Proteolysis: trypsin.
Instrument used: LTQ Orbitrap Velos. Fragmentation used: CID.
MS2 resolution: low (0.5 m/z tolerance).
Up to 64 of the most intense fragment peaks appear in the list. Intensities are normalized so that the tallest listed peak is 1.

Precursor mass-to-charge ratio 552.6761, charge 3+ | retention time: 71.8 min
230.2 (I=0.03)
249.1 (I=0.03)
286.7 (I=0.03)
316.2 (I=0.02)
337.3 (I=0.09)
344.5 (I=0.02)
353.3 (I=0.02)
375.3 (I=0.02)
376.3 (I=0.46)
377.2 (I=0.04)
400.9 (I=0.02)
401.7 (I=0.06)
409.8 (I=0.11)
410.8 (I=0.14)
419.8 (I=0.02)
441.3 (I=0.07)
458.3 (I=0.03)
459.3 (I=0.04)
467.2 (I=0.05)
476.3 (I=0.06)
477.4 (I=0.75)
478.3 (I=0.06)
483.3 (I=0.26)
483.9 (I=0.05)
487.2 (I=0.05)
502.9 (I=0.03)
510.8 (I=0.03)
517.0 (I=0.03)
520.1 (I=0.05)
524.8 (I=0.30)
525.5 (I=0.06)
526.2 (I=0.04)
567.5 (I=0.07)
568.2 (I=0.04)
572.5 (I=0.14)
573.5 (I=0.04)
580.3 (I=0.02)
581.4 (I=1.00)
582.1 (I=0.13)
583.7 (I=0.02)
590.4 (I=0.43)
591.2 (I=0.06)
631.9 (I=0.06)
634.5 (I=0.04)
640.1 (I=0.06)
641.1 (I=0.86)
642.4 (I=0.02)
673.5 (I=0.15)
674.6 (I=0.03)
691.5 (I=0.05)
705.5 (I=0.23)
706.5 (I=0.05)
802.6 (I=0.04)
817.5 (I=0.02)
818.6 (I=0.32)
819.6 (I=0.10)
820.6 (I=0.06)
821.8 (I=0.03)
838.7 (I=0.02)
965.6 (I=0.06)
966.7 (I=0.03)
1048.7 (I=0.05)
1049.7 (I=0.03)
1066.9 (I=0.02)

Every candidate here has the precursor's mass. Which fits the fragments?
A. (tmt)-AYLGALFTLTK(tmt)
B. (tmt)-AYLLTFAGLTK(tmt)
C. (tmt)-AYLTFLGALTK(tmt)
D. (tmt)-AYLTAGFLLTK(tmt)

A, that is, (tmt)-AYLGALFTLTK(tmt).

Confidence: very high
Fragment annotation:
y1	376.3
y2	477.4
y3	590.4
y4	691.5
y6++	476.3
b4	634.5
b5	705.5
b6	818.6
b6++	409.8
b7	965.6
b7++	483.3
b10++	641.1
y2-H2O	459.3
y3-H2O	572.5
y4-H2O	673.5
y4-H2O++	337.3
y5-H2O++	410.8
b8-H2O	1048.7
b8-H2O++	524.8
b9-H2O++	581.4
y1 M+1	377.2
y2 M+1	478.3
y4-H2O M+1	674.6
b5 M+1	706.5
b6 M+1	819.6
b7 M+1	966.7
b8-H2O M+1	1049.7